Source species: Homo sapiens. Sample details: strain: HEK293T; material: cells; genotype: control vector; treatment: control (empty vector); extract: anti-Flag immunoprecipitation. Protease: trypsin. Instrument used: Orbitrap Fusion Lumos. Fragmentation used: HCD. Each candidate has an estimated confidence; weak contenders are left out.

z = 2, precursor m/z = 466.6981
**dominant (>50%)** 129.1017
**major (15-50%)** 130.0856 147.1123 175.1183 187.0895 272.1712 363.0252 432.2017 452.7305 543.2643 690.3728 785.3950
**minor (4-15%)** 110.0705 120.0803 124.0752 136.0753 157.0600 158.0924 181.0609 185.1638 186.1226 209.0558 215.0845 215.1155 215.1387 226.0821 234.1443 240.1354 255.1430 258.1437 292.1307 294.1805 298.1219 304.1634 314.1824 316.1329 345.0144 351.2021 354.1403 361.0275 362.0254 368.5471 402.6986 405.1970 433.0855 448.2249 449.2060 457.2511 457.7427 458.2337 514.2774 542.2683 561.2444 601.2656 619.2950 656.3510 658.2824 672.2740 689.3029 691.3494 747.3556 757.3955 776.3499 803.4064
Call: ENQEC[+57.0215]PR (high, 99%)
Monoisotopic mass: 931.3818 Da | Matched intensity: 17% | Species: Homo sapiens
What each peak is: y2 (272.1712), y1 (175.1183), y3 (432.2017), y4 (561.2444), y5 (689.3029), b2-H2O (226.0821), y5-NH3 (672.2740), b3-H2O (354.1403), y1-NH3 (158.0924), y2-NH3 (255.1430)